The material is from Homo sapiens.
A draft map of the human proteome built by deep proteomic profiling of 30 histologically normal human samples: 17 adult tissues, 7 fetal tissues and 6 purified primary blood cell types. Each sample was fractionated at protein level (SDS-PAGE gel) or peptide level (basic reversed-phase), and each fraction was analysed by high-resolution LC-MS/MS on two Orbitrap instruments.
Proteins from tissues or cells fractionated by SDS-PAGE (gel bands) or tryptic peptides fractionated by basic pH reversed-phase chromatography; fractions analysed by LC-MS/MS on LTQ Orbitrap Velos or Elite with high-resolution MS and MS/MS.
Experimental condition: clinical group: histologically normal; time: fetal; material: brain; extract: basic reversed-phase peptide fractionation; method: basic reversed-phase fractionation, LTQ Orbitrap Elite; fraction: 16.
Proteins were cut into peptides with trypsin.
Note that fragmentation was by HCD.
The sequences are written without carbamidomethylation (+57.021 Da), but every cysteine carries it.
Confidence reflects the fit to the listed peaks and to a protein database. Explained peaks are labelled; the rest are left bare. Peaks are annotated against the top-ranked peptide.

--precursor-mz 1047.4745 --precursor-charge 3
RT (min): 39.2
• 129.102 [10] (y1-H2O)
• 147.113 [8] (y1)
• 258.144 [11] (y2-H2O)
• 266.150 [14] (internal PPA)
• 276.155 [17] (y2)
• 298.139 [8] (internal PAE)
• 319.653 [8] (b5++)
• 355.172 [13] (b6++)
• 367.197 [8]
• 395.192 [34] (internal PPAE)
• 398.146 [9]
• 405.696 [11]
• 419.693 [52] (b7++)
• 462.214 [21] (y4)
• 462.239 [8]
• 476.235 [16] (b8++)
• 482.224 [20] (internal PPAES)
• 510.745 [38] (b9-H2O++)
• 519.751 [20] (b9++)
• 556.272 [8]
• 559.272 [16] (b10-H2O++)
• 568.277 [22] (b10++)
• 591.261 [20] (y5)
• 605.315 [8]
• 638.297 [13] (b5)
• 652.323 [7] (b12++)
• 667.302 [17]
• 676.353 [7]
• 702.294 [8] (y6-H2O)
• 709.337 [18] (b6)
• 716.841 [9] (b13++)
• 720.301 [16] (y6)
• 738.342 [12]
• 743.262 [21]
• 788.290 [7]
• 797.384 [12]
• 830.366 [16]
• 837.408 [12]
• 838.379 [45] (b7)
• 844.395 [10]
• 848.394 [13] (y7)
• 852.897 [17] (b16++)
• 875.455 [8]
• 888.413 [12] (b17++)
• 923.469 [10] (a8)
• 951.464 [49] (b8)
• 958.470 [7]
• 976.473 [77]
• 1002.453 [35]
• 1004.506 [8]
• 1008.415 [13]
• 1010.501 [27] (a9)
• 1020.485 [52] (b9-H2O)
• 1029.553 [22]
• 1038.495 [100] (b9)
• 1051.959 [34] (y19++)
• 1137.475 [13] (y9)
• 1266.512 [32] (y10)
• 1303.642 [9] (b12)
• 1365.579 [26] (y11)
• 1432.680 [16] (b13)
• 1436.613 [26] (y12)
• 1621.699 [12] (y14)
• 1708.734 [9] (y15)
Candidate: REQSHAEISPPAESGQAVEECKEEGEEK, 99%
Mods: only the fixed ones
Molecular formula: C127H202N38O53S
Calculated monoisotopic mass: 3139.4000 Da
Intensity explained: 73%
Bond coverage: 19 of 27
Precursor neutral mass: 3139.402 Da